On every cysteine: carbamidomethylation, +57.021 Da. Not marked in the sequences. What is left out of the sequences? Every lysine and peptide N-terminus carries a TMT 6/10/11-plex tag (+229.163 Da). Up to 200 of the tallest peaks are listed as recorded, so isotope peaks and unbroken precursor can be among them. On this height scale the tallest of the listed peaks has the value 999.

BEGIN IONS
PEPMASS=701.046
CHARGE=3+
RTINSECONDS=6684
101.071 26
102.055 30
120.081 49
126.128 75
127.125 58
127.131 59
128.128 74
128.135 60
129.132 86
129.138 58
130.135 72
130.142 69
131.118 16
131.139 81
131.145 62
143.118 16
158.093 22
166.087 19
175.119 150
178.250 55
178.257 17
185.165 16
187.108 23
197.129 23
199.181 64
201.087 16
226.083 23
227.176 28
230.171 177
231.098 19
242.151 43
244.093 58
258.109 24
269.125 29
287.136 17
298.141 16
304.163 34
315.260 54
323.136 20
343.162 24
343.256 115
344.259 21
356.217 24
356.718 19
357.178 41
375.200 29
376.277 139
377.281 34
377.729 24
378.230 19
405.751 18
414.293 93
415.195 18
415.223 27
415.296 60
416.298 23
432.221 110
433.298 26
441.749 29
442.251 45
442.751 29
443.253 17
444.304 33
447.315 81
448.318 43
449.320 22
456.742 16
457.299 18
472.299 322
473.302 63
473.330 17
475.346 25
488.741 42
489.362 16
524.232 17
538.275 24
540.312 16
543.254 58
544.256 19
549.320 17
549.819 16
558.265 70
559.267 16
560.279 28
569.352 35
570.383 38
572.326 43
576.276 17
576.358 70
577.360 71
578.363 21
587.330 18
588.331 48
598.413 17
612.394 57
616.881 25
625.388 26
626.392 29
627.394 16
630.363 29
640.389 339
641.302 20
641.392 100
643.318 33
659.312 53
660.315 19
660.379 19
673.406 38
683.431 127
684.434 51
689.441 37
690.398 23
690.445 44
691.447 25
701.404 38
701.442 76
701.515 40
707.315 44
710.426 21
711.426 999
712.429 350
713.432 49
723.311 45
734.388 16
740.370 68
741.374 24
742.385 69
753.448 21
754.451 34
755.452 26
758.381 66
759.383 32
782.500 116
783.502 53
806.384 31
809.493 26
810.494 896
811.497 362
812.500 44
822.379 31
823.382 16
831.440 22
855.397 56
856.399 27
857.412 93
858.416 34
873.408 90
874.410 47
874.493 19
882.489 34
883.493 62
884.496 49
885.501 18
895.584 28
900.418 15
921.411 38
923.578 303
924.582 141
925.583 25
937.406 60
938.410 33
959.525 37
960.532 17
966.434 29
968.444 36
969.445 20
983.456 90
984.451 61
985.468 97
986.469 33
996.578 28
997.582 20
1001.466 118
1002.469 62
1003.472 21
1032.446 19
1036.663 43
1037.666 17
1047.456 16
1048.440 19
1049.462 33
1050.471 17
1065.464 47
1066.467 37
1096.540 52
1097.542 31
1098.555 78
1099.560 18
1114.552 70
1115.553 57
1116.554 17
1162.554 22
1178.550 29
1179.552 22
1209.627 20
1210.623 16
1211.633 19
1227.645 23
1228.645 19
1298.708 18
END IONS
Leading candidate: IEPAAVIIQDVM(diox)QGAER, fairly confident
Formula: C87[13C]4H154N23[15N]O30S
Share of listed intensity explained: 61%
Cleavages seen: 16 of 16
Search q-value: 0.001
From protein: Probable nitronate monooxygenase (Dhaf_3819, B8FRS5)
Organism: Desulfitobacterium hafniense
Precursor neutral mass: 2100.116 Da
Order not fixed by the main ion series: none
Fragment assignments:
| m/z | ion |
|---|---|
| 711.426 | b5 |
| 810.494 | b6 |
| 811.497 | b6 iso1 |
| 712.429 | b5 iso1 |
| 640.389 | b4 |
| 472.299 | b2 |
| 923.578 | b7 |
| 230.171 | tag ion |
| 175.119 | y1 |
| 924.582 | b7 iso1 |
| 683.431 | a5 |
| 782.500 | a6 |
| 343.256 | b1 |
| 432.221 | y4 |
| 641.392 | b4 iso1 |
| 129.132 | reporter ion |
| 131.139 | reporter ion |
| 126.128 | reporter ion |
| 128.128 | reporter ion |
| 130.135 | reporter ion |
| 130.142 | reporter ion |
| 758.381 | y14-NH3++ |
| 199.181 | int. II-CO |
| 473.302 | b2 iso1 |
| 131.145 | reporter ion |
| 937.406 | y8 |
| 128.135 | reporter ion |
| 127.131 | reporter ion |
| 244.093 | int. QD |
| 543.254 | y5-NH3 |
| 129.138 | reporter ion |
| 127.125 | reporter ion |
| 612.394 | a4 |
| 315.260 | a1 |
| 783.502 | a6 iso1 |
| 684.434 | a5 iso1 |
| 713.432 | b5 iso2 |
| 1065.464 | y9 |
| 723.311 | y6 |
| 812.500 | b6 iso2 |
| 1036.663 | b8 |
| 242.151 | int. IQ |
| 357.178 | int. IQD |
| 1066.467 | y9 iso1 |
| 569.352 | b3 |
| 304.163 | y2 |
| 444.304 | a2 |
| 938.410 | y8 iso1 |
| 822.379 | y7 |
| 102.055 | E immonium |
| 1178.550 | y10 |
| 375.200 | y3 |
| 227.176 | int. II |
| 895.584 | a7 |
| 560.279 | y5 |
| 101.071 | Q immonium |
| 925.583 | b7 iso2 |
| 343.162 | int. QDV |
| 258.109 | int. GAE |
| 158.093 | y1-NH3 |
| 1179.552 | y10 iso1 |
| 344.259 | b1 iso1 |
| 1048.440 | y9-NH3 |
| 544.256 | y5-NH3 iso1 |
| 415.195 | y4-NH3 |
| 287.136 | y2-NH3 |
| 1037.666 | b8 iso1 |
| 524.232 | y9-H2O++ |
| 201.087 | int. AE |
| 823.382 | y7 iso1 |
| 298.141 | int. EPA |
| 1047.456 | y9-H2O |

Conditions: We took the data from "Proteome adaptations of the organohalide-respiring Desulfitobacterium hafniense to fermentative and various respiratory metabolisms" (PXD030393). Species of origin: Desulfitobacterium hafniense DCB-2. Conditions of this sample: strain: DCB-2; material: cells; extract: OFF-Gel peptide fraction; fraction: 01. Protease used: trypsin. The mass spectrometer used was Orbitrap Fusion Lumos, with HCD as the fragmentation method.